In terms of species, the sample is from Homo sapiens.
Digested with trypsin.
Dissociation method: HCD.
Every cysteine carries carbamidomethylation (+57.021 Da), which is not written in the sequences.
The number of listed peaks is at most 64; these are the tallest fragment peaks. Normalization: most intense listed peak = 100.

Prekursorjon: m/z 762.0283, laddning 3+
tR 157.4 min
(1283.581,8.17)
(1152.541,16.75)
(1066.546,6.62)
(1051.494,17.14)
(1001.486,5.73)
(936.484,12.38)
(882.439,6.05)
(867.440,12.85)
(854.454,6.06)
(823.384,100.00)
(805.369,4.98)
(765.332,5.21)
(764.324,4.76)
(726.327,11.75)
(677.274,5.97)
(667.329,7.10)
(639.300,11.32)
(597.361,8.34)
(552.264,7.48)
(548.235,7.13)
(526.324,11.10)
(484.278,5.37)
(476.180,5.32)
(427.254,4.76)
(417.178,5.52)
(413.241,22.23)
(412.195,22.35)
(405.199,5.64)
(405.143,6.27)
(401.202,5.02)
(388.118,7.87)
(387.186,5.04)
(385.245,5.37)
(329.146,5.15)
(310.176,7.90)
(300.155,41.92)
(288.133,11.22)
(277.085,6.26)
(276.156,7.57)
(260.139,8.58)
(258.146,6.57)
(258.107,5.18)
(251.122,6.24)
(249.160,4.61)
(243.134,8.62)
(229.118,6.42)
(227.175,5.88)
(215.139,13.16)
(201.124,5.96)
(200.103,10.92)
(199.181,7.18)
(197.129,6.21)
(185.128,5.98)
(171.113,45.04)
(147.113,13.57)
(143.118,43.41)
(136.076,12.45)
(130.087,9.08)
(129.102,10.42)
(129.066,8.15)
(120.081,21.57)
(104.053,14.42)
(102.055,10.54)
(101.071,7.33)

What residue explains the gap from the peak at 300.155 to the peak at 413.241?
Subtraction gives 113.086, which matches the residue mass of leucine or isoleucine (L/I) (113.084).

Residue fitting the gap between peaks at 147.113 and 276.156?
Gap: 129.043 | Match: glutamate (E) | Residue mass: 129.043

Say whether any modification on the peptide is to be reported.
Yes, it has oxidation on M9.

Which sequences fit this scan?
1) AVEILAQEM[+15.9949]MTDLPSSFEEK: fairly confident

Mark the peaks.
147.113,y1
276.156,y2
405.199,y3
552.264,y4
639.300,y5
726.327,y6
823.384,y7
412.195,y7++
1051.494,y9
1152.541,y10
1283.581,y11
171.113,b2
300.155,b3
413.241,b4
526.324,b5
597.361,b6
854.454,b8
129.102,y1-H2O
130.087,y1-NH3
258.146,y2-H2O
387.186,y3-H2O
805.369,y7-H2O
143.118,a2
385.245,a4
185.128,int(LA)
199.181,int(IL-CO)
200.103,int(AQ)
201.124,int(VE-CO)
215.139,int(EI-CO)
227.175,int(IL)
229.118,int(VE)
243.134,int(EI)
258.107,int(QE)
277.085,int(EM[+15.9949])
329.146,int(AQE)
405.143,int(QEM[+15.9949])
427.254,int(EILA)
476.180,int(AQEM[+15.9949])
548.235,int(PSSFE)
677.274,int(PSSFEE)
101.071,immonium Q
102.055,immonium E
104.053,immonium M
120.081,immonium F

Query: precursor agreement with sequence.
Calc. m/z 762.0290, error -0.9 ppm.